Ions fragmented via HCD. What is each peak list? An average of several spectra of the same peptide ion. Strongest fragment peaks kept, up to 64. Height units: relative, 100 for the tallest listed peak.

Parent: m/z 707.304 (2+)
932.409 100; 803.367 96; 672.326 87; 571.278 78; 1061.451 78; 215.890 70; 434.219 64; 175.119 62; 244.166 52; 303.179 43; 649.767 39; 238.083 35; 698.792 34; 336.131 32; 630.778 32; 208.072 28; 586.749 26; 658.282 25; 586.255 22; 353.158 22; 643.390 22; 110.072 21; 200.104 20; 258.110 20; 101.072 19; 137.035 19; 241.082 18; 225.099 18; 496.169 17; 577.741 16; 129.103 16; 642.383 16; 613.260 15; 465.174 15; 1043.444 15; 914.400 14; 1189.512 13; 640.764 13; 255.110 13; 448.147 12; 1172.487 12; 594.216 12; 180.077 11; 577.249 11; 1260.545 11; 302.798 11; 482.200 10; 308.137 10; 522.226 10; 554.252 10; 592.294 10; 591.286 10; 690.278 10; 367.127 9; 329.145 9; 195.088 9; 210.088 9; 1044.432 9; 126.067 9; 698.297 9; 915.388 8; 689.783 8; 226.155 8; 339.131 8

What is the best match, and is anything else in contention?
1. H[Oxidation]AQEEMTHMQR | near certain, 99%

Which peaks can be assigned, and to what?
  175.119 y1
  303.179 y2
  434.219 y3
  571.278 y4
  672.326 y5
  803.367 y6
  932.409 y7
  1061.451 y8
  1189.512 y9
  1260.545 y10
  630.778 y10++
  225.099 b2
  353.158 b3
  482.200 b4
  554.252 y4-NH3
  914.400 y7-H2O
  915.388 y7-NH3
  1043.444 y8-H2O
  1044.432 y8-NH3
  522.226 y8-H2O++
  1172.487 y9-NH3
  586.255 y9-H2O++
  586.749 y9-NH3++
  336.131 b3-NH3
  465.174 b4-NH3
  594.216 b5-NH3
  126.067 a1
  698.297 precursor-H2O++
  698.792 precursor-NH3++
  200.104 int AQ
  258.110 int QE
  329.145 int AQE
  101.072 imm Q
  110.072 imm H

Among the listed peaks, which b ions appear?
b2, b3 and b4.

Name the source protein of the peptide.
Bacterial non-heme ferritin (ftnA, P0A998), residues 46 to 56.

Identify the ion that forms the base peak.
That's y7 at m/z 932.409, in other words the last 7 residues (EMTHMQR), charge 1+.